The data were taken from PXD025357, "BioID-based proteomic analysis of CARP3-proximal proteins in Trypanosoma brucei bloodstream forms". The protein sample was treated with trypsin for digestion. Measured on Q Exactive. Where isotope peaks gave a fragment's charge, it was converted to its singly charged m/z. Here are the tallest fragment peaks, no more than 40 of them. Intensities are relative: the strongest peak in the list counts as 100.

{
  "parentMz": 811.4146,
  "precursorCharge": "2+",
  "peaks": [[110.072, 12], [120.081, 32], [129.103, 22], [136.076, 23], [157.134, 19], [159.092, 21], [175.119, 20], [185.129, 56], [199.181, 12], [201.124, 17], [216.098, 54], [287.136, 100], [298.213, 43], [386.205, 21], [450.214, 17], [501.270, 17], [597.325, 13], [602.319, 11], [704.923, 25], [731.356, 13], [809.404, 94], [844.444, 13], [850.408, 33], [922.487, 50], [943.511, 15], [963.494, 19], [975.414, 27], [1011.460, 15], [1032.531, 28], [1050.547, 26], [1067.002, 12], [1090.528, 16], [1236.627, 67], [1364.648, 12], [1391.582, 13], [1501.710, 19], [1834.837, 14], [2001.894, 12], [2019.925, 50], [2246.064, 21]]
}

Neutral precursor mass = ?
1620.815 Da; that is (m/z − 1.00728) times 2.

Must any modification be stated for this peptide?
The answer is no.

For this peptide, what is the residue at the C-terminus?
Lysine, i.e. K.

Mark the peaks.
129.103 y1-H2O
136.076 Imm-Y
159.092 Imm-W
201.124 SL internal
216.098 b2
287.136 b3
386.205 b4
597.325 y5
809.404 y7
922.487 y8
1032.531 y9-H2O
1050.547 y9
1236.627 y10

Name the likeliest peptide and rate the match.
{"TNAVWQLPDYSLSK": "confident, 99%"}

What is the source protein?
TerD domain-containing protein (Tb04.3M17.350, Q584K5), residues 303 to 316 (other genes whose proteins hold it: 1).